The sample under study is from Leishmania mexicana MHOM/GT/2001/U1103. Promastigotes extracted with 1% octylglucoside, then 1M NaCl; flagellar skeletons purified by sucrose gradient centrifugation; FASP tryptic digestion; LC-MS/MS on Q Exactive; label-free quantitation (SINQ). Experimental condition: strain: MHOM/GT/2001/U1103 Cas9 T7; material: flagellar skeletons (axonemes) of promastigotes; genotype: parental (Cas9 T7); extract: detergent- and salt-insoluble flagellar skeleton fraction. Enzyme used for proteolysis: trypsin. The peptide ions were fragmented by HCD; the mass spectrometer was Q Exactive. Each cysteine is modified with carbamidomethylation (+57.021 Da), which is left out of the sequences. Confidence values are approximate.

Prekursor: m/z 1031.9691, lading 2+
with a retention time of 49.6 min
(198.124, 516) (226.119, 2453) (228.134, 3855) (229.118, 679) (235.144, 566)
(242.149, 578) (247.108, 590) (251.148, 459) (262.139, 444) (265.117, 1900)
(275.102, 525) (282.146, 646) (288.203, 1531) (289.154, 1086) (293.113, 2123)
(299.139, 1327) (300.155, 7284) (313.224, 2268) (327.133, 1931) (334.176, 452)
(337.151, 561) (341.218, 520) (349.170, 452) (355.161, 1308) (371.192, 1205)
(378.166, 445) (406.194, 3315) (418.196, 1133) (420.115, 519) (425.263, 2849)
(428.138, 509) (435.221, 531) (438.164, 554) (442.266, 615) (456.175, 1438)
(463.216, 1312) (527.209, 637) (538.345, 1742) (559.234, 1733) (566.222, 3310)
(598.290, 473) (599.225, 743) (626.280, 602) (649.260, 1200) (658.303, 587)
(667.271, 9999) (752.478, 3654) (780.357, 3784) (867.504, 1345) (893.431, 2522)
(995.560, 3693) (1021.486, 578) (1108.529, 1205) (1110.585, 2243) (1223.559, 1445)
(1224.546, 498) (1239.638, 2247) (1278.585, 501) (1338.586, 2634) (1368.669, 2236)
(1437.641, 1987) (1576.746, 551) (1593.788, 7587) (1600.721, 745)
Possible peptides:
1. AVEYYVDDSQLITCGSDK | near certain, 99%
PTMs: only the fixed ones | Calculated monoisotopic mass: 2061.9201 Da | Precursor error: +1.7 ppm | Bond coverage: 14 of 17
Peak annotations: 262.139 y2; 349.170 y3; 406.194 y4; 566.222 y5; 667.271 y6; 780.357 y7; 893.431 y8; 1021.486 y9; 1108.529 y10; 1223.559 y11; 1338.586 y12; 1437.641 y13; 1600.721 y14; 300.155 b3; 463.216 b4; 626.280 b5; 649.260 y6-H2O; 282.146 b3-H2O; 435.221 a4; 598.290 a5; 378.166 int. YVD; 420.115 int. CGSD; 438.164 int. EYY-H2O; 442.266 int. SQLI; 456.175 int. EYY
Probable co-eluting peptide: VAGLEPQEEDQDTILHIR [z=2] - 228.134 b3; 288.203 y2; 341.218 b4; 425.263 y3; 538.345 y4; 752.478 y6; 867.504 y7; 995.560 y8; 1110.585 y9; 1239.638 y10; 1368.669 y11; 1593.788 y13